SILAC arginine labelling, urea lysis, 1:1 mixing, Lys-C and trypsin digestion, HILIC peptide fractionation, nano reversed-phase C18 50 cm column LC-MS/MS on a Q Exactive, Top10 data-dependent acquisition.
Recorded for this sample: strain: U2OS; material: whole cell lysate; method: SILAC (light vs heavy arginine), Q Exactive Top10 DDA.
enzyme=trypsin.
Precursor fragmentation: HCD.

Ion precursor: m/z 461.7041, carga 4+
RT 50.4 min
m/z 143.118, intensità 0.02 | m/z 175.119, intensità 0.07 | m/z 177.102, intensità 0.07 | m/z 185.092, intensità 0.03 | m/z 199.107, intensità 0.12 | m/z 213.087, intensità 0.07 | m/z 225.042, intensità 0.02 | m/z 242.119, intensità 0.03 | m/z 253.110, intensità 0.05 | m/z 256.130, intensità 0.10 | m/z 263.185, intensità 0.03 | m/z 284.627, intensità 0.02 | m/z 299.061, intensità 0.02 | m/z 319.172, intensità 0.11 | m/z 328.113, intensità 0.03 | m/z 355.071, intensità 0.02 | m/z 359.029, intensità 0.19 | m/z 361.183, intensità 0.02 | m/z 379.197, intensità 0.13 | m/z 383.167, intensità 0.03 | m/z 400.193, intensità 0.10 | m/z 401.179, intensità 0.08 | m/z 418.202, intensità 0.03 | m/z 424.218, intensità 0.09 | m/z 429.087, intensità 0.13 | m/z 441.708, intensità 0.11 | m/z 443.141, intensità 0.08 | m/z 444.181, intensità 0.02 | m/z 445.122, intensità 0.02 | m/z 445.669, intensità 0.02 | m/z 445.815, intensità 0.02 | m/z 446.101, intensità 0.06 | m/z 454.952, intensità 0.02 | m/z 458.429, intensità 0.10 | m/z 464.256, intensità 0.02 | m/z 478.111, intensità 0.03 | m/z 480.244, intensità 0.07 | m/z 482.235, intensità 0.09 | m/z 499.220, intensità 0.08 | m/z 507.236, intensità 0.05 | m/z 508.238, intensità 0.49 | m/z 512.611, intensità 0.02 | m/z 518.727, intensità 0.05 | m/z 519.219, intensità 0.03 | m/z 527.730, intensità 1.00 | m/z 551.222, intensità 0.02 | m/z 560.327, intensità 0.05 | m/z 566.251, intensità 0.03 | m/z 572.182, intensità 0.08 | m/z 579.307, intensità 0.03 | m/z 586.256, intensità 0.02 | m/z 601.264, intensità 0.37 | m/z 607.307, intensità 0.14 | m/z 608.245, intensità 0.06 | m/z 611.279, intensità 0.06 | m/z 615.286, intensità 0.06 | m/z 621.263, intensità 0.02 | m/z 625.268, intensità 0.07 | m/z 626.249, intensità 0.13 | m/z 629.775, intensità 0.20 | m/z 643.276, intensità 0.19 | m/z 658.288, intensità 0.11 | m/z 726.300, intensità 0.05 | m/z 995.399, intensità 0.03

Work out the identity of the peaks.
  175.12 y1
  319.17 y3
  482.24 y4
  611.28 y5
  726.30 y6
  441.71 y7 2+
  499.22 y8 2+
  527.73 y9 2+
  601.26 y10 2+
  629.78 y11 2+
  658.29 y12 2+
  401.18 b3
  586.26 b5
  643.28 b6
  518.73 y9-H2O 2+
  519.22 y9-NH3 2+
  621.26 y11-NH3 2+
  383.17 b3-H2O
  284.63 b5-H2O 2+
  625.27 b6-H2O
  626.25 b6-NH3
  615.29 a6
  400.19 internal RDQ
  444.18 internal GDRN[+0.9840]

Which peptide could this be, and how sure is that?
ERDQGGFGDRN[+0.9840]EYGSR - confident, 99%